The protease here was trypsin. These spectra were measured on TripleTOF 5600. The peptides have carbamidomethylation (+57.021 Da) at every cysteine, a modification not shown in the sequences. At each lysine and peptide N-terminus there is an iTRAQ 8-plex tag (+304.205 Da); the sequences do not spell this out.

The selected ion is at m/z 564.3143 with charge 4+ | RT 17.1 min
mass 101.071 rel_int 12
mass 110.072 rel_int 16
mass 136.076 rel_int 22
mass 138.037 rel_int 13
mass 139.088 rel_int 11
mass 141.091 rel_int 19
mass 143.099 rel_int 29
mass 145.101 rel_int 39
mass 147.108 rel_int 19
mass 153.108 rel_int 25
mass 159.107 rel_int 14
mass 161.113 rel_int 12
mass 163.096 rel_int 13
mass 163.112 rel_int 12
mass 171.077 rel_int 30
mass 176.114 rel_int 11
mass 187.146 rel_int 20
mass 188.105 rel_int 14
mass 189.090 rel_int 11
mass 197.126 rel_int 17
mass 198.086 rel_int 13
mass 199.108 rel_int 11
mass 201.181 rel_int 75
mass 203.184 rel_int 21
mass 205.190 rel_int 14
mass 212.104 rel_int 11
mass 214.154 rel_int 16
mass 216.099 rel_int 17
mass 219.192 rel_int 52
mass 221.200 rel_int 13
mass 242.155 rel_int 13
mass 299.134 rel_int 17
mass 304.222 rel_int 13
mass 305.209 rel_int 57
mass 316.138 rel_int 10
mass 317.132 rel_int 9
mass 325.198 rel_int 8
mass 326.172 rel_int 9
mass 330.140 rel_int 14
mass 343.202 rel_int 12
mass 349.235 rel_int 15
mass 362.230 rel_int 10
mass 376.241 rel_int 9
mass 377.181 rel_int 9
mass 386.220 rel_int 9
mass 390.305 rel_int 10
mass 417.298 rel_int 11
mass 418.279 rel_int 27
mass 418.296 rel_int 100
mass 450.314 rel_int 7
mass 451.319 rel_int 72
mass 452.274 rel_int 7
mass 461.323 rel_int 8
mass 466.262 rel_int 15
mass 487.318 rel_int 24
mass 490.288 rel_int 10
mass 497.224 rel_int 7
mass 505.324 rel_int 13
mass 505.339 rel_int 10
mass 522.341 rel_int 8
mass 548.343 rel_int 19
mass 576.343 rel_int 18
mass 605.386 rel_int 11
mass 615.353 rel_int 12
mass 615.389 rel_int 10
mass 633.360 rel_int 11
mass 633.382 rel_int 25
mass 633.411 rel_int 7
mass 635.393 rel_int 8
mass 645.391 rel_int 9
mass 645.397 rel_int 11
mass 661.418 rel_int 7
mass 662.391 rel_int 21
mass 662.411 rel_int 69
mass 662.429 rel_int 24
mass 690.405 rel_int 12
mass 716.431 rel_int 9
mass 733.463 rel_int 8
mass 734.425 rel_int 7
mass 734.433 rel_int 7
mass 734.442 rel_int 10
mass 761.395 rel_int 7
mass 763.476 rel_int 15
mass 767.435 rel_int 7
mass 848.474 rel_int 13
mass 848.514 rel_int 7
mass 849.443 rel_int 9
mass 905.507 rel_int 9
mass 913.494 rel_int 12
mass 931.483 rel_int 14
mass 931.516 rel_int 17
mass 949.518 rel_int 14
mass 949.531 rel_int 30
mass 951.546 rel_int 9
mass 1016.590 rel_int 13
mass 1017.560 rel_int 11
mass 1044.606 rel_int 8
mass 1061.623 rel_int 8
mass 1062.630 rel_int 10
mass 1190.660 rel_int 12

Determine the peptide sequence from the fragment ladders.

The neutral mass calculated from the precursor m/z 564.3143 and charge 4+ is 2253.228 Da.

For the y series, read from the C-terminus and start from water plus a proton (19.018):
y1 451.319: +432.301 = K(+304.21)
y3 662.411: +211.092 = possibly N + P
y4 763.476: +101.065 = T
y6 951.546: +188.070 = possibly G + M, or S + T
Going from the last y ion to the whole peptide (MH+): 1302.69 = a gap, left open

b ladder from the N-terminus, baseline proton = 1.007:
b1 418.296: +417.289 = L/I with the terminal +304.21
b2 505.324: +87.028 = S
b3 633.382: +128.058 = Q
b4 734.433: +101.051 = T
b5 848.474: +114.041 = N
b6 949.531: +101.057 = T
b7 1062.630: +113.099 = L/I

Across the two ladders, b 1062.630 to the complement of y 951.546: 241.07 = a gap, left open

Sequence with mass gaps: LSQTNTL(241.07 Da)(188.070 Da)T(211.092 Da)K. L stands for leucine or isoleucine, which have the same mass.

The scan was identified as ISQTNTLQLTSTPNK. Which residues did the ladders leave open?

QL weighs 241.143, for the gap of 241.07.
TS weighs 188.080, for the gap of 188.070.
PN weighs 211.096, for the gap of 211.092.
Its calculated mass is 2253.279 Da, and the precursor gives 2253.228.

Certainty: 99%
Peak assignments: y1 451.319; y3 662.411; y4 763.476; y6 951.546; b1 418.296; b2 505.324; b3 633.382; b4 734.433; b5 848.474; b6 949.531; b7 1062.630; b8 1190.660; y2-NH3 548.343; y3-NH3 645.391; b2-H2O 487.318; b4-H2O 716.431; b6-H2O 931.516; b7-H2O 1044.606; a1 390.305; a3 605.386; imm. Q 101.071